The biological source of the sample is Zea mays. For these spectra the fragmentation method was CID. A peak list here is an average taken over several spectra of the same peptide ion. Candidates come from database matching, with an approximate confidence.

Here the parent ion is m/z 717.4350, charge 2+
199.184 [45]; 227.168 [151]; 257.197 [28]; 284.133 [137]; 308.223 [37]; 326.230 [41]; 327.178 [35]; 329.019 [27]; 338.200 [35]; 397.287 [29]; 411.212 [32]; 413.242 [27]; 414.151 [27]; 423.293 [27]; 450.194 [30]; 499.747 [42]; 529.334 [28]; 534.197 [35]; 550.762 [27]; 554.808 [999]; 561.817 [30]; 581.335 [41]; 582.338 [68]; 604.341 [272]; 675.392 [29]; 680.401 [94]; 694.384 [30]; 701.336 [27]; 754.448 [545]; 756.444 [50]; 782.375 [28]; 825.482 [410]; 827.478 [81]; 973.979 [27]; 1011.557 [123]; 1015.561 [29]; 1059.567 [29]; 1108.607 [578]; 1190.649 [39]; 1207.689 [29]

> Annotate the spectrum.
- 529.334: y5
- 754.448: y7 +PQ
- 825.482: y8 +A
- 413.242: y8²⁺
- 1011.557: y9 +W
- 1108.607: y10 +P
- 554.808: y10²⁺
- 1207.689: y11 +V
- 604.341: y11²⁺
- 227.168: b2 +LI
- 423.293: b4 +VP
- 680.401: b6 +WA
- 1190.649: y11-NH3
- 308.223: b3-H2O
- 284.133: int. PW

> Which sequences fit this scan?
LIVPWAPQAAVLR
Confidence: very high